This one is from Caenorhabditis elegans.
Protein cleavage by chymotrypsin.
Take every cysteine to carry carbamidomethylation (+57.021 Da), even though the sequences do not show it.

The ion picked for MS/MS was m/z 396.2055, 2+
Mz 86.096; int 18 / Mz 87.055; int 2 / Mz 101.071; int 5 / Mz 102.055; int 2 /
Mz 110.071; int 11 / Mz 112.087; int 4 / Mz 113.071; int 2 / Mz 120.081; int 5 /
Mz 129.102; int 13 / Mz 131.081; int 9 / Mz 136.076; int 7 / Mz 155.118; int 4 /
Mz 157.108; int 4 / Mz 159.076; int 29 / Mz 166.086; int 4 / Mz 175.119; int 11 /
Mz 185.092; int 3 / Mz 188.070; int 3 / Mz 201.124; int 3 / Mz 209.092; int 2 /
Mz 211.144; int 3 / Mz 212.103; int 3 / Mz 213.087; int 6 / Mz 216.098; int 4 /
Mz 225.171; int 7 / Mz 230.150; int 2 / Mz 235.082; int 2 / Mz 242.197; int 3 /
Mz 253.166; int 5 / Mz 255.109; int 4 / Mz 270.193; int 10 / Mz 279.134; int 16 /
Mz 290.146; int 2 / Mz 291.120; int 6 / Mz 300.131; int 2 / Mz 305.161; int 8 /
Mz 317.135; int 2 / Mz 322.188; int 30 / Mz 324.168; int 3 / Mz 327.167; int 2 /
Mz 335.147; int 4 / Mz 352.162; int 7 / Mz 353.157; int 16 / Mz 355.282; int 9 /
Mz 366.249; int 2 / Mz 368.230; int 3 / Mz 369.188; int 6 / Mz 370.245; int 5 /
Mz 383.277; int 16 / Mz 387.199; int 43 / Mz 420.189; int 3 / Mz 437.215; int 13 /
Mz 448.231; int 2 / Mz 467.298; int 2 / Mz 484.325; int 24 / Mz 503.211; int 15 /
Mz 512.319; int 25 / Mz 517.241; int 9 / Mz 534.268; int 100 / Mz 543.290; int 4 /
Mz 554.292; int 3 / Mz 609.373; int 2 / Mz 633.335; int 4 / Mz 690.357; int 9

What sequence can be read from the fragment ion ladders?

The precursor ion (m/z 396.2055, charge 2+) has a neutral mass of 790.396 Da.

The y ions, taken from the C-terminus, build up from water plus a proton (19.018):
y1 166.086: +147.068 = F
y2 322.188: +156.102 = R
y3 437.215: +115.027 = D
y4 534.268: +97.053 = P
y5 633.335: +99.067 = V
y6 690.357: +57.022 = G
Final y -> MH+: 101.05 = T

The matched peptide reads TGVPDRF and has a calculated mass of 790.397 Da.

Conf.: 0.99
Peak assignments: 534.268 -> y4; 387.199 -> parent-H2O^2; 322.188 -> y2; 159.076 -> b2; 437.215 -> y3; 690.357 -> y6; 517.241 -> y4-NH3; 131.081 -> a2; 305.161 -> y2-NH3; 369.188 -> int(PDR); 213.087 -> int(PD); 120.081 -> immonium F; 112.087 -> immonium R-NH3; 633.335 -> y5; 166.086 -> y1; 420.189 -> y3-NH3; 185.092 -> int(PD-CO); 230.150 -> a3